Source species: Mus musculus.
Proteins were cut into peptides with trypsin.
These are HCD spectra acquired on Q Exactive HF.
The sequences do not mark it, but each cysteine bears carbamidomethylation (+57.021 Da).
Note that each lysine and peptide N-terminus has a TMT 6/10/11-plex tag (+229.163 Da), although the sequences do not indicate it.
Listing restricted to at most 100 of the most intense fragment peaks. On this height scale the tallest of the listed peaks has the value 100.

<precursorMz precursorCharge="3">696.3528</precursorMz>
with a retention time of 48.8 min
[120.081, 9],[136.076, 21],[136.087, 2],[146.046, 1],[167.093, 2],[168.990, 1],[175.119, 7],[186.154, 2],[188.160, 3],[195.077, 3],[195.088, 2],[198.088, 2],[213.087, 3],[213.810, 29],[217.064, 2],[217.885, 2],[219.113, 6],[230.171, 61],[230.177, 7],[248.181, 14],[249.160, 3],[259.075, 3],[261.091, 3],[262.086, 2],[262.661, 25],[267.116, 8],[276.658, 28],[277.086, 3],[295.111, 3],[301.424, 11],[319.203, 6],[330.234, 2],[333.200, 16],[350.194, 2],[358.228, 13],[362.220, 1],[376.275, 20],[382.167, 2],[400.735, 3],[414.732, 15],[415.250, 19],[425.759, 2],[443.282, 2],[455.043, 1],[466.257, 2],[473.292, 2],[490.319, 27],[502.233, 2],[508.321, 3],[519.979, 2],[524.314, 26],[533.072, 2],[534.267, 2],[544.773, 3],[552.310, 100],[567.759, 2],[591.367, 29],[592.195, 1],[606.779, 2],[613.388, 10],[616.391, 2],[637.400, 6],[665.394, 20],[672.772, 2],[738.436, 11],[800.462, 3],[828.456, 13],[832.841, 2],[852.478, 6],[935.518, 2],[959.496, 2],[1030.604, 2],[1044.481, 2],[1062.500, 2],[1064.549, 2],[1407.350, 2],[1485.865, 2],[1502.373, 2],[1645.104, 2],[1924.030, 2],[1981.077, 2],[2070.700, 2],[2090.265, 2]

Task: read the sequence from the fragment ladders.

The precursor's neutral mass is 2086.037 Da, given m/z 696.3528 and charge 3+.

Series: y; read from: C-terminus; start: water plus a proton (19.018):
y1 376.275: +357.257 = K(+229.16)
y2 490.319: +114.044 = N
y3 591.367: +101.048 = T
y4 738.436: +147.069 = F
y5 852.478: +114.042 = N
Remainder from the last y ion to MH+: 1234.57 = an unread stretch

With a proton (1.007) as the starting point, the b ladder from the N-terminus reads:
b1 358.228: +357.221 = Q with the terminal +229.16
b2 415.250: +57.022 = G
b3 552.310: +137.060 = H
b4 665.394: +113.084 = L/I
b5 828.456: +163.062 = Y
b6 959.496: +131.040 = M

b 959.496 plus y 852.478 differs from the neutral mass plus two protons by 276.08 = a gap that fits E + M(+15.99) (order open)

These singly charged ions give only part of the sequence: QGHLYM(276.08 Da)NFTNK. Leu and Ile weigh the same, so both are written L.

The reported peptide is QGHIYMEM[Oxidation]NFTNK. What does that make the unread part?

- EM[Oxidation]: calculated 276.078, observed 276.08
Its calculated mass is 2086.038 Da, and the precursor gives 2086.037.

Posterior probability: 98%
Annotated peaks: b3 552.310 | cleaved tag 230.171 | y3 591.367 | b3²⁺ 276.658 | y2 490.319 | a3 524.314 | imm Y 136.076 | y1 376.275 | b4 665.394 | b2 415.250 | b4²⁺ 333.200 | b5²⁺ 414.732 | b5 828.456 | b1 358.228 | y4 738.436 | imm F 120.081 | int YM-CO 267.116 | a4 637.400 | y5 852.478 | int EM[Oxidation]-H2O 259.075 | b7²⁺ 544.773 | a5 800.462 | int EM[Oxidation] 277.086 | int YM 295.111 | int ME 261.091 | b6 959.496 | int M[Oxidation]N 262.086 | int GH-CO 167.093 | y2-NH3 473.292 | a1 330.234 | int GH 195.088 | y6-CH4SO 935.518